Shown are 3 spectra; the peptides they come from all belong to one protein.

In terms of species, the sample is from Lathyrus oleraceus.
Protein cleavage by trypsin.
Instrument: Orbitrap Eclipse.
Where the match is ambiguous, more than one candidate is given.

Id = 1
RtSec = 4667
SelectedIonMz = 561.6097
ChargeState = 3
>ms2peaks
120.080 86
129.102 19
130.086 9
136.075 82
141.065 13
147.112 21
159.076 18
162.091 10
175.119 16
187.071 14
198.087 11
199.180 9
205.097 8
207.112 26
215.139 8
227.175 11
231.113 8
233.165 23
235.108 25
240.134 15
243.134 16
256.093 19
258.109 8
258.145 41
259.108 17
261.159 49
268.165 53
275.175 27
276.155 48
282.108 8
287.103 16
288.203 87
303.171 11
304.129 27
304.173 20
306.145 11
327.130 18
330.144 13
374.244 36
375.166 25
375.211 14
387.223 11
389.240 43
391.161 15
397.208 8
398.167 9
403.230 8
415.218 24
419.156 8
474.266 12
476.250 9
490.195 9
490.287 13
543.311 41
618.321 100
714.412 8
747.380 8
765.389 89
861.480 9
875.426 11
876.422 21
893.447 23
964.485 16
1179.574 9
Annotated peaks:
mz,ion
175.12,y1 +R
288.20,y2 +L
403.23,y3 +D
474.27,y4 +A
618.32,y6 +GS
765.39,y7 +F
893.45,y8 +Q
964.49,y9 +A
1179.57,y12 +GSA
187.07,b2 +GE
391.16,b4 +FG
747.38,y7-H2O
876.42,y8-NH3
159.08,a2
306.15,a3
240.13,internal IGS-H2O
258.15,internal IGS
120.08,imm F
Candidate peptides: {"GEFGIGSAAQFGSADLR": "confident"}

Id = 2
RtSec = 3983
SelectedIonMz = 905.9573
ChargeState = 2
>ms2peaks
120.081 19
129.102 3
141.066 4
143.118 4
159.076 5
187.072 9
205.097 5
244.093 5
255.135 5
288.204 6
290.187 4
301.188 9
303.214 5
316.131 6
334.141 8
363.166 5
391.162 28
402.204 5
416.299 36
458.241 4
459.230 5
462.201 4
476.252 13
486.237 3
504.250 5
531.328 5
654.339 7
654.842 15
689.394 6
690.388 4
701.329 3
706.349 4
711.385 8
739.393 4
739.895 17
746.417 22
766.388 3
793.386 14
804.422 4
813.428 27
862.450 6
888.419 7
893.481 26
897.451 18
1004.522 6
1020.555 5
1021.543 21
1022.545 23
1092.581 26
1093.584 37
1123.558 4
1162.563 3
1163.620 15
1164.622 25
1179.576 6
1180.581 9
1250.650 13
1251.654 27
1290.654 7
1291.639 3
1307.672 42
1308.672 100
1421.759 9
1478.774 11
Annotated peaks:
mz,ion
303.21,y2 +RK
416.30,y3 +L
531.33,y4 +D
689.39,y6 +SA
746.42,y7 +G
893.48,y8 +F
1021.54,y9 +Q
1092.58,y10 +A
1163.62,y11 +A
1250.65,y12 +S
1307.67,y13 +G
654.34,y13²⁺
739.39,y15²⁺ +GI
187.07,b2 +GE
334.14,b3 +F
391.16,b4 +G
504.25,b5 +I
129.10,y1-H2O
1004.52,y9-NH3
1290.65,y13-NH3
316.13,b3-H2O
486.24,b5-H2O
701.33,b8-H2O
159.08,a2
363.17,a4
476.25,a5
897.45,prec-NH3²⁺
205.10,internal FG
120.08,imm F
1022.55,y9 isotope
Candidate peptides: {"GEFGIGSAAQFGSADLRK": "confident"}

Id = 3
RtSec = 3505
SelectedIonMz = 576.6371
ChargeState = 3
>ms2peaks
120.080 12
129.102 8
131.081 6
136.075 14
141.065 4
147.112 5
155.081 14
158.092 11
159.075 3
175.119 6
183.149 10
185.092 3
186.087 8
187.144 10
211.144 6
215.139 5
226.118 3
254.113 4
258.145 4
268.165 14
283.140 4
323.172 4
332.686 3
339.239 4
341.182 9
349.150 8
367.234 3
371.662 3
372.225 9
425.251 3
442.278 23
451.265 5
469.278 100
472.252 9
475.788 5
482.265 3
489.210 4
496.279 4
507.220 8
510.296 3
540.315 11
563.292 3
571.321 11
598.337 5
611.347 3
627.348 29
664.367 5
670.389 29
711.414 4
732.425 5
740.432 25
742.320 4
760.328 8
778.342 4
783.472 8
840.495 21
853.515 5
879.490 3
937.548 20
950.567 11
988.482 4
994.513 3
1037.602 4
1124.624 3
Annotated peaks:
mz,ion
147.11,y1 +K
372.23,y3 +PQ
469.28,y4 +P
540.32,y5 +A
627.35,y6 +S
740.43,y7 +L
853.52,y8 +L
950.57,y9 +P
475.79,y9²⁺
1037.60,y10 +S
1124.62,y11 +S
611.35,y12²⁺ +P
186.09,b2 +NA
349.15,b3 +Y
507.22,b5 +GT
778.34,b8 +PSS
988.48,b10 +PL
129.10,y1-H2O
258.15,y2-NH3
451.27,y4-H2O
510.30,y10-H2O²⁺
489.21,b5-H2O
760.33,b8-H2O
158.09,a2
131.08,internal GT-CO
141.07,internal GT-H2O
159.08,internal GT
183.15,internal PL-CO
185.09,internal PS
211.14,internal PL
226.12,internal PQ
323.17,internal PPQ
482.27,internal PSSPL
136.08,imm Y
Candidate peptides: {"NAYGTPSSPLLSAPPQK": "confident"}

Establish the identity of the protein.
Thylakoid lumenal protein TL20.3, chloroplastic (KIW84_025236, A0A9D4YLC0, Pisum sativum).

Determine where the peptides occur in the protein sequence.
GEFGIGSAAQFGSADLR (82-98), GEFGIGSAAQFGSADLRK (82-99), NAYGTPSSPLLSAPPQK (227-243).

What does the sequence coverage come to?
In residues: 35 of 261, or 13%.